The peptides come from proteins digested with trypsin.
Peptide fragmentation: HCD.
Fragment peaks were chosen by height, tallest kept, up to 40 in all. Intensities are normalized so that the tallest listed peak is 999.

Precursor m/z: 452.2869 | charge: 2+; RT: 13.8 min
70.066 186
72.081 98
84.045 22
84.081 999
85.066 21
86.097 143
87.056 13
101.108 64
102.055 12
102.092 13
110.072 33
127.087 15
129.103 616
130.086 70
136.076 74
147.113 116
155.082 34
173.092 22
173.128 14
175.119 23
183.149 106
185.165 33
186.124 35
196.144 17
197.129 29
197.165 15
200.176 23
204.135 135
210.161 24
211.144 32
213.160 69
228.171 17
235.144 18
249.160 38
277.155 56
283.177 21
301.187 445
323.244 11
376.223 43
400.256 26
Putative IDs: {"KVIYVPGK": 0.99}
Mods: none
Chemical formula: C44H74N10O10
Calculated mass: 902.5589 Da
Backbone bonds with an ion: 5 of 7
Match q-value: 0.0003
Neutral mass: 902.559 Da
Stretches of unproven order: K1-V2, I3-Y4
Peak assignments: 70.066: immonium P, 72.081: immonium V, 84.081: immonium K-NH3, 86.097: immonium L/I, 101.108: a1, 129.103: y1-H2O, 130.086: y1-NH3, 136.076: immonium Y, 147.113: y1, 186.124: y2-H2O, 200.176: a2, 204.135: y2, 210.161: b2-H2O, 211.144: b2-NH3, 228.171: b2, 283.177: y3-H2O, 301.187: y3, 323.244: b3-H2O, 376.223: int VIY, 400.256: y4